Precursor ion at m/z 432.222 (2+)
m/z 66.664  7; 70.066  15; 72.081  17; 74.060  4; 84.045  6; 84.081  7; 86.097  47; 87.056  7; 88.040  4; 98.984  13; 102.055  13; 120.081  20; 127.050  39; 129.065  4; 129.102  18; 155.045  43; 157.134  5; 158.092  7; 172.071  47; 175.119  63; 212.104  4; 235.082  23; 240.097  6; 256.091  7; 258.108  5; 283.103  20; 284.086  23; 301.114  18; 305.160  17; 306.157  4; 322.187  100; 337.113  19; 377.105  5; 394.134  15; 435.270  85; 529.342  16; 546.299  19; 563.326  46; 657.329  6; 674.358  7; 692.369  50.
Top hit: GNEQIFR
Estimated confidence: 0.99
Mods: none; Chemical formula: C37H58N12O12; Calculated monoisotopic mass: 862.4297 Da; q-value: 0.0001; Observed mass: 862.429 Da; Residues the ladder does not order: G1-N2
Fragment annotation:
84.045,immonium E-H2O
86.097,immonium L/I
87.056,immonium N
102.055,immonium E
120.081,immonium F
155.045,b2-NH3
158.092,y1-NH3
172.071,b2
175.119,y1
240.097,int EQ-H2O
258.108,int EQ
283.103,b3-H2O
284.086,b3-NH3
301.114,b3
305.160,y2-NH3
322.187,y2
435.270,y3
546.299,y4-NH3
563.326,y4
674.358,y5-H2O
692.369,y5

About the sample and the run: Digested with trypsin. Instrument of acquisition: Q Exactive Plus.